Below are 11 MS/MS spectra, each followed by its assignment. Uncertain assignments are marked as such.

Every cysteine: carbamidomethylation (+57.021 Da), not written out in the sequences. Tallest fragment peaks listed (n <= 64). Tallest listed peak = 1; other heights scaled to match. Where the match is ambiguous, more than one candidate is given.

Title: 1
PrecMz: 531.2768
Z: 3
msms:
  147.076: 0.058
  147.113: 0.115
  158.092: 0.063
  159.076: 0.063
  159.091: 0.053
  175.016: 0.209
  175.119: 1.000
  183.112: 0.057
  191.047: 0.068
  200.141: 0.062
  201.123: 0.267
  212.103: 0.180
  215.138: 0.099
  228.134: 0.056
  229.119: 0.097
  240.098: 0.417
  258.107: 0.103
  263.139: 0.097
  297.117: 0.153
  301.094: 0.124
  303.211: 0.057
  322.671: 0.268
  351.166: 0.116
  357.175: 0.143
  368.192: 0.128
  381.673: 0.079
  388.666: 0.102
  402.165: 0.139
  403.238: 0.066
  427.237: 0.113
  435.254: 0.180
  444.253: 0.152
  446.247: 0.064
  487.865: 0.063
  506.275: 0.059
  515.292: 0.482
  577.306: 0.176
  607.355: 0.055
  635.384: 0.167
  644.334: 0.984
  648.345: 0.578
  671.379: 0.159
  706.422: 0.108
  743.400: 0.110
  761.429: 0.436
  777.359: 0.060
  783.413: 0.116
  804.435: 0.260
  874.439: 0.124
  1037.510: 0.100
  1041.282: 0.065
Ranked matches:
* VEQVVYMVPEDRK 99%
Intensity explained: 25%
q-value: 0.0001
Source protein: Probable ATP-dependent RNA helicase DDX23 (ddx-23, Q95QN2)
Observed mass: 1590.809 Da
Interpreted peaks: {"147.11": "y1+", "201.12": "a2+", "229.12": "b2+", "303.21": "y2+", "322.67": "y5++", "357.18": "b3+", "644.33": "y5+", "743.40": "y6+", "874.44": "y7+", "1037.51": "y8+"}

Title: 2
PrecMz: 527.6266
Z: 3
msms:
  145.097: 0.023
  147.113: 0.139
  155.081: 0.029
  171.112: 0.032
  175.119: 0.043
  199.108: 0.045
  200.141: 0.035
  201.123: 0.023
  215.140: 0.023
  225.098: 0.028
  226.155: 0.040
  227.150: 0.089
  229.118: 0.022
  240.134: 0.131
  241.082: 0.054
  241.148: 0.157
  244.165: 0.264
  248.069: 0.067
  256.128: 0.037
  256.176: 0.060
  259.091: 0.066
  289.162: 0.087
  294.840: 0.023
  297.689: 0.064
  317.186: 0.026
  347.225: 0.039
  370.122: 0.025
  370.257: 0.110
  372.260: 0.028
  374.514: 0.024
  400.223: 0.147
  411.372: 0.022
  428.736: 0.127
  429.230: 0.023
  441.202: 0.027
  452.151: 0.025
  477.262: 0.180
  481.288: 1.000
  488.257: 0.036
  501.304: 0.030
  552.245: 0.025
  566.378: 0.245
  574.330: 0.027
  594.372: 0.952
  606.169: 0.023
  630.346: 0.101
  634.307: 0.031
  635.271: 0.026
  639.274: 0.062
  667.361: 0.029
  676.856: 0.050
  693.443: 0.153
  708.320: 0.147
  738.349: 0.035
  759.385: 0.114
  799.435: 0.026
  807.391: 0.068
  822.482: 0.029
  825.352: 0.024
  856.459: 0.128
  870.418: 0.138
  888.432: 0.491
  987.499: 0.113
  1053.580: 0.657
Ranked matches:
* RVPQLVEEEEKPK 99%
Intensity explained: 60%
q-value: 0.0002
Source protein: Probable coatomer subunit gamma (copg-1, Q22498)
Observed mass: 1579.858 Da
Interpreted peaks: {"147.11": "y1+", "201.12": "int VE-CO", "226.16": "y2-H2O+", "229.12": "int VE", "241.08": "int EE-H2O", "241.15": "b4++", "244.17": "y2+", "256.18": "b2+", "259.09": "int EE", "297.69": "b5++", "347.23": "b6++", "372.26": "y3+", "481.29": "b4+", "501.30": "y4+", "566.38": "a5+", "594.37": "b5+", "630.35": "y5+", "693.44": "b6+", "759.39": "y6+", "822.48": "b7+", "870.42": "y7-H2O+", "888.43": "y7+", "987.50": "y8+"}

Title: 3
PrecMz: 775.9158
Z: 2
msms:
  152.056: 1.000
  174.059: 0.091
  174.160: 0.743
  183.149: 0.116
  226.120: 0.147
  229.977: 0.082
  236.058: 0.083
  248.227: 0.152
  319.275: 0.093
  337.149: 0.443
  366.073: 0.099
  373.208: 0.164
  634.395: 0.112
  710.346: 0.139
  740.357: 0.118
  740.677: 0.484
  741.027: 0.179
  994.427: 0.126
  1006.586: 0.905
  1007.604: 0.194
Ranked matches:
* (+42.01)-MENKPPVINLPEK 90%
Intensity explained: 23%
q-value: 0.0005
Source protein: Aurora/IPL1-related protein kinase 2 (air-2, O01427)
Observed mass: 1549.817 Da
Interpreted peaks: {"174.06": "b1+", "373.21": "y3+", "634.40": "int PPVINL", "1006.59": "y9+"}

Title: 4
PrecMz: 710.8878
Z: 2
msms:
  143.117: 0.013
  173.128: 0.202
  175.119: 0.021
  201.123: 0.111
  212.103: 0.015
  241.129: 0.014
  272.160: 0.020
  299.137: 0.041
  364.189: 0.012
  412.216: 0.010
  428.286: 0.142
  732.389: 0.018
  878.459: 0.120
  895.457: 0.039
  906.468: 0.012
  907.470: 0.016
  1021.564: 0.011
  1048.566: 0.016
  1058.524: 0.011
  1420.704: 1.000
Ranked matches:
* SIATGIGETYPLAK 90%
Intensity explained: 34%
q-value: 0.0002
Source protein: DRBM domain-containing protein (stau-1, Q94239)
Observed mass: 1419.761 Da
Interpreted peaks: {"173.13": "a2+", "201.12": "b2+", "272.16": "b3+", "412.22": "b5-H2O+", "428.29": "y4+", "878.46": "y8+", "1048.57": "y10+"}

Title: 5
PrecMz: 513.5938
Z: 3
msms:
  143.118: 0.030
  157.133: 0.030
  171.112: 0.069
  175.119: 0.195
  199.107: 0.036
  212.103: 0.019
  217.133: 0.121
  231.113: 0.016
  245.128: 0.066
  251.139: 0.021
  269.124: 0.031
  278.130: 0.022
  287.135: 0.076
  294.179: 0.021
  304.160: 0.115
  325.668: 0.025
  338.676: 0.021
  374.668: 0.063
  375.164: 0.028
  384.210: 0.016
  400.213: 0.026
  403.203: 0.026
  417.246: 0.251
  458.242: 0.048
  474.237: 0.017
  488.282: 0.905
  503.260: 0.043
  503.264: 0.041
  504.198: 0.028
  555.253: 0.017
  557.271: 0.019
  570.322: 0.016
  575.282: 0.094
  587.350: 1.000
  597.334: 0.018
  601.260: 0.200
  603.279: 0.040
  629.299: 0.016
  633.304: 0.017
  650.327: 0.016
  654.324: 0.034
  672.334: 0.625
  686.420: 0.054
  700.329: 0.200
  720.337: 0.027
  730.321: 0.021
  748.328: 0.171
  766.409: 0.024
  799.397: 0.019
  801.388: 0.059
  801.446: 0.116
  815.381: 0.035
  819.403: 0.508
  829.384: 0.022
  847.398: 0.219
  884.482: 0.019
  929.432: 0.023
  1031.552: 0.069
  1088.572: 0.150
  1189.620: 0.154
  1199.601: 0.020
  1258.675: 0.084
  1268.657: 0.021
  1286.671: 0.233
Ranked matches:
* VSTSRPNGDHAELR 85%
Intensity explained: 21%
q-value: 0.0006
Source protein: Spectrin beta chain (sma-1, G5EFW3)
Observed mass: 1537.760 Da
Interpreted peaks: {"175.12": "y1+", "269.12": "int PNG", "417.25": "y3+", "488.28": "y4+", "799.40": "b8+"}

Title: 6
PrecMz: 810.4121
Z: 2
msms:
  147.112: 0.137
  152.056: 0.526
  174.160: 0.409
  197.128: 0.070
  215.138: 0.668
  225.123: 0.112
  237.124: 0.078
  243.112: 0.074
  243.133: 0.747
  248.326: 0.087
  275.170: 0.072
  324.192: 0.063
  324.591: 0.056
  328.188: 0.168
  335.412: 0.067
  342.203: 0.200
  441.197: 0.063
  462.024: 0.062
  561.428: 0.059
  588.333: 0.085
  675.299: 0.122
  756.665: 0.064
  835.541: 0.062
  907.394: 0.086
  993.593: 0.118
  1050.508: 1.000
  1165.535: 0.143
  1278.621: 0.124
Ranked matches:
* EIVLDPYSDEALQK 99%
Intensity explained: 64%
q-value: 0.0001
Source protein: ELM2 domain-containing protein (CELE_Y42H9AR.4, Q9N3Y3)
Observed mass: 1618.810 Da
Interpreted peaks: {"147.11": "y1+", "215.14": "a2+", "225.12": "b2-H2O+", "243.13": "b2+", "275.17": "y2+", "324.19": "b3-H2O+", "328.19": "int VLD", "342.20": "b3+", "588.33": "y5+", "1050.51": "y9+", "1165.54": "y10+", "1278.62": "y11+"}

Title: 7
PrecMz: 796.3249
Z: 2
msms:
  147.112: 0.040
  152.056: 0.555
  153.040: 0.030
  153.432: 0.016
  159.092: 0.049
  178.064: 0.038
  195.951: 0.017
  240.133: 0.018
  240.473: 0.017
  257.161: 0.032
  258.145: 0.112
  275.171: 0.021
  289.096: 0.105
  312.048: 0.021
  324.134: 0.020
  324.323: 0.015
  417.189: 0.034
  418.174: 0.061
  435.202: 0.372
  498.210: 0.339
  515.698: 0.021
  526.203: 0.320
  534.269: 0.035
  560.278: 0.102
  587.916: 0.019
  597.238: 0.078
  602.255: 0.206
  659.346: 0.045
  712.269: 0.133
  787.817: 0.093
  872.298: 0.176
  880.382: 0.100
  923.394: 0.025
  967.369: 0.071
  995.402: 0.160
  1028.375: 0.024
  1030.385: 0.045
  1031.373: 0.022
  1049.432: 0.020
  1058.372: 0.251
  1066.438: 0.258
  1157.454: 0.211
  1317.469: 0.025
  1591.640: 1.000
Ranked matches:
* (-17.03)-QNYHADCWVCQK 99%
Intensity explained: 80%
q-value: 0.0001
Source protein: Zinc finger protein ztf-7 (ztf-7, Q20448)
Observed mass: 1590.635 Da
Interpreted peaks: {"147.11": "y1+", "159.09": "Imm-W", "257.16": "y2-H2O+", "258.15": "y2-NH3+", "275.17": "y2+", "289.10": "int CQ", "417.19": "y3-H2O+", "418.17": "y3-NH3+", "435.20": "y3+", "498.21": "y7++", "526.20": "b4+", "534.27": "y4+", "597.24": "b5+", "602.26": "y9++", "712.27": "b6+", "787.82": "precursor-NH3++", "872.30": "b7+", "880.38": "y6+", "995.40": "y7+", "1030.39": "a8+", "1049.43": "y8-NH3+", "1058.37": "b8+", "1066.44": "y8+", "1157.45": "b9+", "1317.47": "b10+", "1591.64": "precursor+"}

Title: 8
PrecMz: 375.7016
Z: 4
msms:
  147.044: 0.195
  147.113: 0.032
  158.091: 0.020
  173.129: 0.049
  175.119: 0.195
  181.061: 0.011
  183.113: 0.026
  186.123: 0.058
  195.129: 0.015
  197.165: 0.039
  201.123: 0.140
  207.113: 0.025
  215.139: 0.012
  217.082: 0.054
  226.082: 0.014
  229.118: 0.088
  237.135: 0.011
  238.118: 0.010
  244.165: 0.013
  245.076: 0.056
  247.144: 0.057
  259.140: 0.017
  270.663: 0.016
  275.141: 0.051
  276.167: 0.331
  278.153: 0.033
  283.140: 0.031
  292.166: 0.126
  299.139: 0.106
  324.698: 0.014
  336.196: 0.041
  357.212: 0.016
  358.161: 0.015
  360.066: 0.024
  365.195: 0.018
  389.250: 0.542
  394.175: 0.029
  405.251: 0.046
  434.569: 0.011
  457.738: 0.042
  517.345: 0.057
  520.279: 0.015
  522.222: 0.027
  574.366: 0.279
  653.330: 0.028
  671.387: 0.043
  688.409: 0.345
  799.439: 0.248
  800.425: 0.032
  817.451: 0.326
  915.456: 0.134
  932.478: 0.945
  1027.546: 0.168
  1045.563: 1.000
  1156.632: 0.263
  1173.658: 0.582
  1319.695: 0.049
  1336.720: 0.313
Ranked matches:
* YYKIDENGKITR 99%
Intensity explained: 90%
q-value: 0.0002
Source protein: Ubiquitin-like protein 1-ribosomal protein eS31 fusion protein (rps-27A, P37165)
Observed mass: 1498.777 Da
Interpreted peaks: {"158.09": "y1-NH3+", "175.12": "y1+", "186.12": "y3-H2O++", "195.13": "y3++", "201.12": "int ID-CO", "215.14": "int IT", "217.08": "int DE-CO", "229.12": "int ID", "245.08": "int DE", "259.14": "y2-NH3+", "276.17": "y2+", "292.17": "int YK", "299.14": "a2+", "336.20": "y6-NH3++", "357.21": "int KID", "358.16": "int IDE", "389.25": "y3+", "405.25": "int YKI", "457.74": "y8-H2O++", "517.35": "y4+", "520.28": "int YKID", "574.37": "y5+", "671.39": "y6-NH3+", "688.41": "y6+", "799.44": "y7-H2O+", "800.43": "y7-NH3+", "817.45": "y7+", "915.46": "y8-NH3+", "932.48": "y8+", "1027.55": "y9-H2O+", "1045.56": "y9+", "1156.63": "y10-NH3+", "1173.66": "y10+", "1319.70": "y11-NH3+", "1336.72": "y11+"}

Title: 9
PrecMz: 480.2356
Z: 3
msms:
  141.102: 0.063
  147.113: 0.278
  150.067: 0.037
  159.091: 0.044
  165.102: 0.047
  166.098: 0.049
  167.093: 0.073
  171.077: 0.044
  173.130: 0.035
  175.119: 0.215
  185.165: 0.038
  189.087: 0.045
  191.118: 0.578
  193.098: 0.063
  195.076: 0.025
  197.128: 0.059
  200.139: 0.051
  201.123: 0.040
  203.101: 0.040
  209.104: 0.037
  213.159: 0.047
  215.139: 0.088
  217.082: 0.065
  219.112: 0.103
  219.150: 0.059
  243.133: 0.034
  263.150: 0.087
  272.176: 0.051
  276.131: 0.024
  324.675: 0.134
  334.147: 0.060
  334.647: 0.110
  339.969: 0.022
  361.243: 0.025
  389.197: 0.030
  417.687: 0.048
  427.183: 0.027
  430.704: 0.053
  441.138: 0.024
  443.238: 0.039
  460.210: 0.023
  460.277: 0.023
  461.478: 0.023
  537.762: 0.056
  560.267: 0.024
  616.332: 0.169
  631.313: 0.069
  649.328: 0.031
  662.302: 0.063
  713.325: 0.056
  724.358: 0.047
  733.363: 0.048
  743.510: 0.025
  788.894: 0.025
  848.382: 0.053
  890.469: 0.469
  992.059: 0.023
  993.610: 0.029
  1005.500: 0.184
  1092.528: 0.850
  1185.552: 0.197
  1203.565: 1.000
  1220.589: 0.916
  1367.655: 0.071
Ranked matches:
* AFQSDLETESRR 99%
Intensity explained: 66%
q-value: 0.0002
Source protein: Myosin-2 (myo-2, P12845)
Observed mass: 1437.685 Da
Interpreted peaks: {"175.12": "y1+", "189.09": "int ES-CO", "191.12": "a2+", "215.14": "int LE-CO", "217.08": "int ES", "219.11": "b2+", "243.13": "int LE", "324.68": "y5++", "389.20": "y6++", "537.76": "y9-H2O++", "631.31": "y5-NH3+", "890.47": "y7+", "1005.50": "y8+", "1092.53": "y9+", "1203.57": "y10-NH3+", "1220.59": "y10+", "1367.66": "y11+"}

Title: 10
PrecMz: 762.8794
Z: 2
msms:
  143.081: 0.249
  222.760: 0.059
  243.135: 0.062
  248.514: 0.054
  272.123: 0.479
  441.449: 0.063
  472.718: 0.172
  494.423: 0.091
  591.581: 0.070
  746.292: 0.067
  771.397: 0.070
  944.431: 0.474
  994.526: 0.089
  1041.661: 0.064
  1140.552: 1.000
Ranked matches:
* AAELPVPEEEEVGR 90%
Intensity explained: 80%
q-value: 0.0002
Source protein: Calcium-transporting ATPase (mca-2, O76833)
Observed mass: 1523.744 Da
Interpreted peaks: {"143.08": "b2+", "243.14": "int EL", "272.12": "b3+", "472.72": "y8++", "944.43": "y8+", "1140.55": "y10+"}

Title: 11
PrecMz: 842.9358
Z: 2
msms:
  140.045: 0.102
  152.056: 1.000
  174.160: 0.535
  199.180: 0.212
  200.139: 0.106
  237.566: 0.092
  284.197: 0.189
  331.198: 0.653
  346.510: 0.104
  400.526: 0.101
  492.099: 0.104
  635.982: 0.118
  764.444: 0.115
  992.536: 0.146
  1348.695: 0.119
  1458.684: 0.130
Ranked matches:
* ILGLNEDEIEEVPSK 60%
Observed mass: 1683.857 Da
Interpreted peaks: {"199.18": "a2+", "284.20": "b3+", "331.20": "y3+", "1458.68": "y13+"}

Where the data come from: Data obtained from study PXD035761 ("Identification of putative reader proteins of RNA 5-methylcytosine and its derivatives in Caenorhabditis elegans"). Material from Caenorhabditis elegans was analysed. Digest: trypsin. Note that the instrument was Q Exactive. Fragment peaks have been charge-reduced to 1+ wherever their charge could be determined.